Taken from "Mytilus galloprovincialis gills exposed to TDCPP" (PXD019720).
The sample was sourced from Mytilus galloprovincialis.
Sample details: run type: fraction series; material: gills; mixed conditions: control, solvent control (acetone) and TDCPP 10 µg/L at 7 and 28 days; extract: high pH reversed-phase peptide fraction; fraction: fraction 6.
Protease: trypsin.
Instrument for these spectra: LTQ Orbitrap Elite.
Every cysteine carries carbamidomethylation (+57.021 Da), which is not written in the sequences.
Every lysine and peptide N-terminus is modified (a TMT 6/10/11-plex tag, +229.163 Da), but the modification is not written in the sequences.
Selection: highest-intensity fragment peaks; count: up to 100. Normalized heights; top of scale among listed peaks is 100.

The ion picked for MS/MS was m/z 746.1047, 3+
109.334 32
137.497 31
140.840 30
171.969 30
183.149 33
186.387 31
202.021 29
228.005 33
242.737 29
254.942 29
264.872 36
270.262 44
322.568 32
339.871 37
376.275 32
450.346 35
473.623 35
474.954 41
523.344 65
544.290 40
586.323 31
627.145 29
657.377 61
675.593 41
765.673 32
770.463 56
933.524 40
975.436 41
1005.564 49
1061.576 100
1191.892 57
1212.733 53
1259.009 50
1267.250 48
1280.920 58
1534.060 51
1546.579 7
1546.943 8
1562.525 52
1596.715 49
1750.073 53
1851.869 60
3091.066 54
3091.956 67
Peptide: GQELLYAGIPITDIFK
How sure: 90%
Chemical formula: C100[13C]8H172N20[15N]2O28 | Mass error: +0.1 ppm | Matched intensity: 21% | Cleavages seen: 7 of 15 | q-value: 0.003 | Protein: ATP-citrate synthase (MGAL_10B008351, A0A8B6DV70) | Neutral mass: 2235.292 Da | Residues whose order the peaks leave open: G1-E3, A7-G8, I9-I14
Peak annotations:
ion	m/z
b8	1061.576
y2	523.344
b4	657.377
b5	770.463
b3	544.290
b6	933.524
y1	376.275